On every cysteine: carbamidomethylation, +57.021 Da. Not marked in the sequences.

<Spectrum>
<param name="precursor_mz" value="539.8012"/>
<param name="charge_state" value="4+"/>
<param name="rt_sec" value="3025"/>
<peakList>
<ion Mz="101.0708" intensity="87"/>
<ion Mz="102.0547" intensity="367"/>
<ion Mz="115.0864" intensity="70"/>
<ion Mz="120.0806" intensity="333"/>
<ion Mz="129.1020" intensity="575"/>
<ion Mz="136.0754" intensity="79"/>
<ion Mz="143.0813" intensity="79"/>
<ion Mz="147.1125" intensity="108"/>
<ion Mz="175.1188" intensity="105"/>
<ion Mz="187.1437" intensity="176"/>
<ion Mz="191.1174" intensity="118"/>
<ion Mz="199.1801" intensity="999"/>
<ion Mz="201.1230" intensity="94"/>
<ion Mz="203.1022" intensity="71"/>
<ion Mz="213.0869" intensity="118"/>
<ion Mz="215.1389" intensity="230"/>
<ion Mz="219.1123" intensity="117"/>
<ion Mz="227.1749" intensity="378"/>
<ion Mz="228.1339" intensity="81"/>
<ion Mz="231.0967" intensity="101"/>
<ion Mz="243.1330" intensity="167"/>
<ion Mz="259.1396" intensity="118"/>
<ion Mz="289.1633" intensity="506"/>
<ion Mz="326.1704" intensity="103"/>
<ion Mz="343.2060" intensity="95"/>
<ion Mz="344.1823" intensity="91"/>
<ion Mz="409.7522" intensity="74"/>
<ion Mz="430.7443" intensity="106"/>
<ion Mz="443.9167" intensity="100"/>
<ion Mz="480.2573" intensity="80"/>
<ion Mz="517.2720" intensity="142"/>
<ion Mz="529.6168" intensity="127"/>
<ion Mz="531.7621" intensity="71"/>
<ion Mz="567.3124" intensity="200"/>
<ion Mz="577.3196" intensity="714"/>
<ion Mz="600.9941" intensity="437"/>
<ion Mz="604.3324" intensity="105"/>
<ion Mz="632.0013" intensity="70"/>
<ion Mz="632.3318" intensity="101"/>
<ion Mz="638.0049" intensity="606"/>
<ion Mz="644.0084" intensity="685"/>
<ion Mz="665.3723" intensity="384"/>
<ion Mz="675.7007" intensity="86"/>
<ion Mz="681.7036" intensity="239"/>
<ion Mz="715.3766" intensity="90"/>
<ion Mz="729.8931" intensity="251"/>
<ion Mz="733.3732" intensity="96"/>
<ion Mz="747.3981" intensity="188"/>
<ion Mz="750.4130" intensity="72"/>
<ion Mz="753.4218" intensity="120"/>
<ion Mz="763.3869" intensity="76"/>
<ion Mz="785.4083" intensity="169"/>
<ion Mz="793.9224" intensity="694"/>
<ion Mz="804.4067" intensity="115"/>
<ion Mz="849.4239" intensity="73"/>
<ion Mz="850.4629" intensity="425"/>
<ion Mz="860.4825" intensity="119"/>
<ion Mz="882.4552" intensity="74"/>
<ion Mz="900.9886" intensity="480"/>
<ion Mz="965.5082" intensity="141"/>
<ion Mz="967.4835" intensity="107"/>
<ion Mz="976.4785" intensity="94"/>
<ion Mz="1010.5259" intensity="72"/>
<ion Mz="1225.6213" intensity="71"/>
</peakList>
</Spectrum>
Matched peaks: 101.0708 (imm. Q); 102.0547 (imm. E); 175.1188 (y1); 187.1437 (TI-CO internal); 199.1801 (a2); 203.1022 (ET-CO internal); 213.0869 (ET-H2O internal); 215.1389 (TI internal); 227.1749 (b2); 231.0967 (ET internal); 243.1330 (LE internal); 289.1633 (y5++); 326.1704 (LET-H2O internal); 343.2060 (y3); 344.1823 (LET internal); 409.7522 (y7++); 443.9167 (y11+++); 529.6168 (y13+++); 567.3124 (y14+++); 577.3196 (y5); 600.9941 (y15+++); 644.0084 (y16+++); 665.3723 (y11++); 681.7036 (y17+++); 729.8931 (y12++); 753.4218 (PREELK internal); 785.4083 (y13-NH3++); 793.9224 (y13++); 850.4629 (y14++); 900.9886 (y15++); 965.5082 (y16++)
Possible peptides:
#1 ILETIQEPREELKPHAPR (very high)
Modifications: none | Chemical formula: C95H158N28O29 | Calculated monoisotopic mass: 2155.1750 Da | Mass error: +0.3 ppm | Intensity explained: 67% | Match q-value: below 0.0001 | Stretches of unproven order: P8-E11, L12-K13, P14-H15, A16-P17
Probably mixed in: FENKPVVAEAVESAK, 3+, precursor 539.95. Ions: 147.1125 (y1); 604.3324 (y6); 715.3766 (b6); 733.3732 (y7); 804.4067 (y8)

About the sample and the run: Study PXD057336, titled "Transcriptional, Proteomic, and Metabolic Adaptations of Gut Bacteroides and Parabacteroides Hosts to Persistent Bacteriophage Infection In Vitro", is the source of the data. The proteins had been digested by trypsin. MS2 spectra: HCD, acquired on Orbitrap Exploris 480.